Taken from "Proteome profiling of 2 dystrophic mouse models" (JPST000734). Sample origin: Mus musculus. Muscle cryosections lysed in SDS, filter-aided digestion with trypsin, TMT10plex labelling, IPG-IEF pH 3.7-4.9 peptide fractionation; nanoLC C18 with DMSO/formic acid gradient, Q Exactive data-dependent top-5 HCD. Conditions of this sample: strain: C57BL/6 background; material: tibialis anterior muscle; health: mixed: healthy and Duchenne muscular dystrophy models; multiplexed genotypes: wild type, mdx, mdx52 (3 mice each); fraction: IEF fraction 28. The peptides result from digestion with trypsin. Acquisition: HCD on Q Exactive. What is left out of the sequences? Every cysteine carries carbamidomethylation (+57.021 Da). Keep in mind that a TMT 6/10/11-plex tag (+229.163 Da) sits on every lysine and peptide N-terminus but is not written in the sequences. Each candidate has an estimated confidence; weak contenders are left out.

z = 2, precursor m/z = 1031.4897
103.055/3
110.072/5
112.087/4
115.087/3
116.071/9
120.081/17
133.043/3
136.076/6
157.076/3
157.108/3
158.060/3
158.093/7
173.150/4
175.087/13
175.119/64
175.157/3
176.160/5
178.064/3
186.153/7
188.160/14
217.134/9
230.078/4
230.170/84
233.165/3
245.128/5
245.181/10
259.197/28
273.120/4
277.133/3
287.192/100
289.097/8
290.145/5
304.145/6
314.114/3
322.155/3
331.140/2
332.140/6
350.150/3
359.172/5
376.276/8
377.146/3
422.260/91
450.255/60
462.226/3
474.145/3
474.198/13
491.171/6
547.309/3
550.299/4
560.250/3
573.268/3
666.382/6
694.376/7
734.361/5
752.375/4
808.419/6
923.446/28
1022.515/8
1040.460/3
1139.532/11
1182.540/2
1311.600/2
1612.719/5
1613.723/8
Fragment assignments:
175.12 → y1+ +R
290.15 → y2+ +D
550.30 → y4+ +FI
752.38 → y5+ +W(+15.99)
1040.46 → y7+ +CQ
1139.53 → y8+ +V
1612.72 → y12+
287.19 → b1+ +G
450.26 → b2+ +Y
547.31 → b3+ +P
694.38 → b4+ +F
808.42 → b5+ +N
923.45 → b6+ +D
1022.52 → b7+ +V
1182.54 → b8+ +C
157.11 → y1-H2O+
158.09 → y1-NH3+
273.12 → y2-NH3+
734.36 → y5-H2O+
259.20 → a1+
422.26 → a2+
666.38 → a4+
217.13 → int PF-CO
230.08 → int ND
245.13 → int PF
289.10 → int CQ
322.16 → int W(+15.99)F-CO
331.14 → int QW(+15.99)
350.15 → int W(+15.99)F
359.17 → int PFN
377.15 → int FND
474.20 → int PFND
491.17 → int CQW(+15.99)
573.27 → int PFNDV
112.09 → immonium R-NH3
120.08 → immonium F
133.04 → immonium C(cam)
136.08 → immonium Y
230.17 → cleaved tag
1613.72 → y12+ 13C
Possible identities:
- GYPFNDVCQW(+15.99)FIDR - 90%
PTMs: oxidation on W10
Calculated mass: 2060.9617 Da
Error: +1.5 ppm
Intensity explained: 84%
Cleavages seen: 12 of 13
Protein match: Sarcalumenin (Srl, Q7TQ48)
Protein positions: 203-216
Taxon: Mus musculus
Observed mass: 2060.965 Da